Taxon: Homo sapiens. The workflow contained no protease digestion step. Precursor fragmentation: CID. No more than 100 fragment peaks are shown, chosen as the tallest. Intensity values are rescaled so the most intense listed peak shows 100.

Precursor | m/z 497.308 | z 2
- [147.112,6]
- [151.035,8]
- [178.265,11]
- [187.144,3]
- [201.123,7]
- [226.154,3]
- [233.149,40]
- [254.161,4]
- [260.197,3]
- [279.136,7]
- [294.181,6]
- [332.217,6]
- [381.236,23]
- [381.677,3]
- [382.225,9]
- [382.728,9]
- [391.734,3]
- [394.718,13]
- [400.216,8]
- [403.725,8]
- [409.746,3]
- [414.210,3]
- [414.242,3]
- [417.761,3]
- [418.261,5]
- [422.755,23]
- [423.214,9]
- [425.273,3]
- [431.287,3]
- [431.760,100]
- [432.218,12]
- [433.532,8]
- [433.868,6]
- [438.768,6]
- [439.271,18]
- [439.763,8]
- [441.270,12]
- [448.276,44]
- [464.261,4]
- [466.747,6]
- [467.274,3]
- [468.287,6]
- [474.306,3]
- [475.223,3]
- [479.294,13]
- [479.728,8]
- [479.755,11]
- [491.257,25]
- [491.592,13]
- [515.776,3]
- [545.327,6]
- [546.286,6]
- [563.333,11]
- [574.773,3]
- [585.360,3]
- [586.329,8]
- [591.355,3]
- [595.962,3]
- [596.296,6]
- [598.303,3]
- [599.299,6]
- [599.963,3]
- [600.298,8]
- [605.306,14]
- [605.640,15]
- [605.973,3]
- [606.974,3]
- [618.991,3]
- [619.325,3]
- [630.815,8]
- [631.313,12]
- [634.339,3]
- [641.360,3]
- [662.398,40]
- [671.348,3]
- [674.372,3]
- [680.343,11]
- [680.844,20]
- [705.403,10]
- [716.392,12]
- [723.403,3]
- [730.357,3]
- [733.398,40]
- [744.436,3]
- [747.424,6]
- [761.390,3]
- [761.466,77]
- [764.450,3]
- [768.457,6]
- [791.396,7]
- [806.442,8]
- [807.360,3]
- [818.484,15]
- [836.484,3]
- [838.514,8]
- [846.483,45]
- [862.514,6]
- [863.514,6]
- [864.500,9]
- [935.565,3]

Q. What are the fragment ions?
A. 233.15 y(2)+ +TL | 332.22 y(3)+ +V | 431.29 y(4)+ +V | 768.46 y(7)+ +THV | 226.15 b(2)+ +KP | 464.26 b(4)+ +TH | 563.33 b(5)+ +V | 662.40 b(6)+ +V | 761.47 b(7)+ +V | 381.24 b(7)++ | 862.51 b(8)+ +T | 431.76 b(8)++ | 744.44 b(7)-NH3+ | 422.76 b(8)-H2O++ | 863.51 b(8)+ M+1

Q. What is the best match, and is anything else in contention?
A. KPTHVVVTL, almost certain, 99%